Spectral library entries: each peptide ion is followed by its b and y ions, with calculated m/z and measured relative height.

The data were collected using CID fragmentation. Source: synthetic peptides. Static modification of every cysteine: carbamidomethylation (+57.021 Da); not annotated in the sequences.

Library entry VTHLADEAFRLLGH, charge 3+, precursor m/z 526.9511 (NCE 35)
(213.098 1250) y(2)
(338.182 3124) b(3)
(383.690 625) b(7)²⁺
(407.240 3124) y(7)²⁺
(439.266 1250) y(4)
(451.266 2500) b(4)
(471.761 10000) y(8)²⁺
(564.793 7498) y(10)²⁺
(570.793 1875) b(10)²⁺
(595.367 625) y(5)
(621.336 9375) y(11)²⁺
(627.336 2500) b(11)²⁺
(637.330 2500) b(6)
(683.878 1875) b(12)²⁺
(689.865 8124) y(12)²⁺
(712.388 5625) b(13)²⁺
(740.389 1875) y(13)²⁺
(742.436 625) y(6)
(766.373 625) b(7)

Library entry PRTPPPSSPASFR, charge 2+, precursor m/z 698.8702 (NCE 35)
(254.161 2834) b(2)
(355.209 2000) b(3)
(409.219 333) y(3)
(410.719 333) b(8)²⁺
(424.717 333) y(8)²⁺
(452.262 333) b(4)
(473.243 1666) y(9)²⁺
(494.764 167) b(10)²⁺
(521.769 2000) y(10)²⁺
(538.280 333) b(11)²⁺
(549.314 333) b(5)
(572.293 500) y(11)²⁺
(577.309 833) y(5)
(611.814 333) b(12)²⁺
(650.344 1166) y(12)²⁺
(664.341 833) y(6)
(733.399 333) b(7)
(820.431 833) b(8)
(848.426 1333) y(8)
(945.479 1666) y(9)
(988.521 667) b(10)
(1042.532 10000) y(10)
(1075.553 167) b(11)
(1143.579 5498) y(11)
(1222.621 1000) b(12)

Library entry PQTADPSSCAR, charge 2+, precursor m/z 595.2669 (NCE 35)
(226.119 1700) b(2)
(327.166 600) b(3)
(398.203 500) b(4)
(406.187 100) y(3)
(493.219 200) y(4)
(513.230 5601) b(5)
(546.741 300) y(10)²⁺
(580.251 200) y(5)
(677.304 10000) y(6)
(792.331 1700) y(7)
(863.368 1500) y(8)
(964.415 5200) y(9)
(1015.415 100) b(10)
(1092.474 100) y(10)

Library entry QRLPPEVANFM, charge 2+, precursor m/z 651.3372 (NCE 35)
(285.167 900) b(2)
(297.127 1100) y(2)
(398.251 1000) b(3)
(411.170 700) y(3)
(446.256 400) b(8)²⁺
(482.207 1500) y(4)
(495.304 300) b(4)
(503.277 1801) b(9)²⁺
(576.812 10000) b(10)²⁺
(581.275 700) y(5)
(587.308 900) y(10)²⁺
(592.357 300) b(5)
(721.399 800) b(6)
(807.371 300) y(7)
(820.468 2200) b(7)
(891.505 1300) b(8)
(904.423 1500) y(8)
(1005.548 1000) b(9)
(1017.507 1400) y(9)

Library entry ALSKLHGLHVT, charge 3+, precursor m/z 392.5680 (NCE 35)
(120.066 200) y(1)
(185.128 600) b(2)
(219.134 200) y(2)
(325.703 300) b(6)²⁺
(452.772 100) y(8)²⁺
(479.285 2300) b(9)²⁺
(496.288 10000) y(9)²⁺
(526.298 400) y(5)
(528.819 1300) b(10)²⁺
(552.830 500) y(10)²⁺

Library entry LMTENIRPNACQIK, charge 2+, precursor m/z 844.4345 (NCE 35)
(245.132 175) b(2)
(260.197 702) y(2)
(346.180 526) b(3)
(388.255 526) y(3)
(415.713 526) y(7)²⁺
(475.222 526) b(4)
(478.255 351) b(8)²⁺
(493.764 351) y(8)²⁺
(535.277 351) b(9)²⁺
(548.286 1930) y(4)
(550.306 351) y(9)²⁺
(570.795 877) b(10)²⁺
(589.265 1053) b(5)
(607.327 3508) y(10)²⁺
(619.323 877) y(5)
(650.810 1578) b(11)²⁺
(671.848 1053) y(11)²⁺
(702.349 1930) b(6)
(714.840 2808) b(12)²⁺
(722.372 4912) y(12)²⁺
(733.366 702) y(6)
(771.382 4036) b(13)²⁺
(787.893 3684) y(13)²⁺
(830.419 10000) y(7)
(858.450 8770) b(7)
(955.503 702) b(8)
(986.520 4736) y(8)
(1069.546 1578) b(9)
(1099.604 2106) y(9)
(1140.583 3157) b(10)
(1213.647 1578) y(10)
(1300.614 2632) b(11)
(1342.690 702) y(11)
(1428.672 4561) b(12)
(1443.737 1053) y(12)
(1541.756 4211) b(13)

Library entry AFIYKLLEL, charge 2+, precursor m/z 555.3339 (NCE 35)
(219.113 3401) b(2)
(261.145 2100) y(2)
(332.197 2400) b(3)
(374.229 1200) y(3)
(425.265 400) b(7)²⁺
(446.281 3701) y(7)²⁺
(487.313 1000) y(4)
(489.787 3501) b(8)²⁺
(495.260 1400) b(4)
(519.815 1500) y(8)²⁺
(615.408 1801) y(5)
(623.355 700) b(5)
(736.439 900) b(6)
(778.471 9199) y(6)
(849.523 8999) b(7)
(891.555 10000) y(7)
(978.566 6099) b(8)

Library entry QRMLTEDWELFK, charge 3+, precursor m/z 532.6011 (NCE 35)
(265.149 500) b(4)²⁺
(268.658 500) y(4)²⁺
(285.167 1000) b(2)
(294.181 4250) y(2)
(315.673 3250) b(5)²⁺
(361.697 3000) y(5)²⁺
(380.195 2749) b(6)²⁺
(407.265 3250) y(3)
(416.207 1500) b(3)
(419.211 4751) y(6)²⁺
(437.708 4751) b(7)²⁺
(483.732 1250) y(7)²⁺
(536.308 750) y(4)
(595.269 3750) b(9)²⁺
(630.339 3501) b(5)
(651.811 4250) b(10)²⁺
(656.318 500) y(10)²⁺
(722.387 6001) y(5)
(725.345 3750) b(11)²⁺
(734.369 500) y(11)²⁺
(759.382 2250) b(6)
(837.414 10000) y(6)
(874.409 1250) b(7)
(966.457 3250) y(7)
(1067.504 750) y(8)

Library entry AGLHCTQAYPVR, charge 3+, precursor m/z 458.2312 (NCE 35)
(175.119 200) y(1)
(186.124 500) y(3)²⁺
(267.655 1000) y(4)²⁺
(274.187 200) y(2)
(303.174 200) y(5)²⁺
(320.647 200) b(6)²⁺
(367.203 700) y(6)²⁺
(371.240 10000) y(3)
(379.209 200) b(4)
(384.677 2800) b(7)²⁺
(417.727 100) y(7)²⁺
(420.195 3501) b(8)²⁺
(497.742 200) y(8)²⁺
(501.727 2700) b(9)²⁺
(534.303 3999) y(4)
(539.240 100) b(5)
(566.272 200) y(9)²⁺
(605.341 4900) y(5)
(622.814 200) y(10)²⁺
(640.287 300) b(6)
(651.325 200) y(11)²⁺
(733.399 100) y(6)
(768.346 600) b(7)
(839.383 1801) b(8)
(1002.446 200) b(9)

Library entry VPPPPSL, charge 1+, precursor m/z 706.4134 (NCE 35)
(316.187 500) y(3)
(413.239 1400) y(4)
(510.292 10000) y(5)
(575.319 200) b(6)
(607.345 2700) y(6)